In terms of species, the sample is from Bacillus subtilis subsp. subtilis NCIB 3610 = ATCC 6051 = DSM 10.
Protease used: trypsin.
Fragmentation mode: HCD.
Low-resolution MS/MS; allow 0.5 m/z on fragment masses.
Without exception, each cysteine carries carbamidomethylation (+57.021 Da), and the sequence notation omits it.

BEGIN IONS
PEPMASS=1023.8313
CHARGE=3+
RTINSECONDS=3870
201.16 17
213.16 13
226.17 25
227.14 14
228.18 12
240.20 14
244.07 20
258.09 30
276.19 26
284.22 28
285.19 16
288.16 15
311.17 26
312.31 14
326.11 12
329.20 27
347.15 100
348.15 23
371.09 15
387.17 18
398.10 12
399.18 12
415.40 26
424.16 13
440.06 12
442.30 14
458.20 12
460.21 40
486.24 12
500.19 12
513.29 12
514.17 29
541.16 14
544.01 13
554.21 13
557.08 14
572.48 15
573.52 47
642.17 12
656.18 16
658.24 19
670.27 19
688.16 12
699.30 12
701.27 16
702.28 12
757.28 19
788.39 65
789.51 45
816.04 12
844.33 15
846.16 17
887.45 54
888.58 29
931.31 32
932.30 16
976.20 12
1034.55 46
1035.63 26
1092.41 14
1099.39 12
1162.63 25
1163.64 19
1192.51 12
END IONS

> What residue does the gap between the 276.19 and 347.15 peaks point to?
The peaks are 70.96 apart, matching alanine (A) with residue mass 71.04.

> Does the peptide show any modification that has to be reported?
No, none to report.

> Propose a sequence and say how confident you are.
DKPADMVSSPVNSYSEAEQFVSQLIAEK
Confidence in the match: 99%

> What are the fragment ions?
b2 at 244.07 | y2-H2O at 258.09 | y2 at 276.19 | y3 at 347.15 | y4 at 460.21 | y5 at 573.52 | b6 at 658.24 | y6 at 701.27 | b7 at 757.28 | y7 at 788.39 | b8 at 844.33 | y8 at 887.45 | y8 isotope at 888.58 | b9 at 931.31 | b9 isotope at 932.30 | y9 at 1034.55 | y9 isotope at 1035.63 | b20^2+ at 1092.41 | y10 at 1162.63 | y10 isotope at 1163.64

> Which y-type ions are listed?
y2, y3, y4, y5, y6, y7, y8, y9 and y10.

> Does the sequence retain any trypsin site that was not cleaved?
No site was missed.